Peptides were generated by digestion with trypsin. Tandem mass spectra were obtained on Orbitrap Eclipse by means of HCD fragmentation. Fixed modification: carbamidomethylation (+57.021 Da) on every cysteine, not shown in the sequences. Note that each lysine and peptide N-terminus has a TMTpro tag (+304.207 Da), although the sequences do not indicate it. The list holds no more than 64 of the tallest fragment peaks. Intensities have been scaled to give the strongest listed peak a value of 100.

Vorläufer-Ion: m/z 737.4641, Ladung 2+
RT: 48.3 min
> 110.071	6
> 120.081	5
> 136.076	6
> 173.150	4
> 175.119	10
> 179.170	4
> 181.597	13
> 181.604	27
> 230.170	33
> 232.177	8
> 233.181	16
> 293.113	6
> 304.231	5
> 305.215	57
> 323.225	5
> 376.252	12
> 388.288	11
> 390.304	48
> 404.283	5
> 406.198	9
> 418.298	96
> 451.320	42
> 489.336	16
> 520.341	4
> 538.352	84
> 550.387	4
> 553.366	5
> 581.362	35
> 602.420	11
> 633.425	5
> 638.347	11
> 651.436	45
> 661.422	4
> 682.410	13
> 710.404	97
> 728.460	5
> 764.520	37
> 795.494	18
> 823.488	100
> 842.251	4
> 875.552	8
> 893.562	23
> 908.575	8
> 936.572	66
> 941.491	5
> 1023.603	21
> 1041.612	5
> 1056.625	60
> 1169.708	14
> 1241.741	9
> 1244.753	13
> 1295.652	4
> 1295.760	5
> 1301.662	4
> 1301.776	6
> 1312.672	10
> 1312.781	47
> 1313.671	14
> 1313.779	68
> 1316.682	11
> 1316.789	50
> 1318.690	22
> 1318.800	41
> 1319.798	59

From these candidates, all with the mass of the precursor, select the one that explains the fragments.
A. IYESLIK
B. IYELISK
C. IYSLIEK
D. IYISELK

Final answer: B, IYELISK.

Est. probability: 0.99
Peak annotations: y1 at 451.320 | y2 at 538.352 | y3 at 651.436 | y4 at 764.520 | y5 at 893.562 | y6 at 1056.625 | b1 at 418.298 | b2 at 581.362 | b3 at 710.404 | b4 at 823.488 | b5 at 936.572 | b6 at 1023.603 | y2-H2O at 520.341 | y3-H2O at 633.425 | y5-H2O at 875.552 | a1 at 390.304 | a2 at 553.366 | a3 at 682.410 | a4 at 795.494 | a5 at 908.575 | parent-H2O++ at 728.460 | internal YE at 293.113 | internal YEL at 406.198 | immonium Y at 136.076 | whole tag at 305.215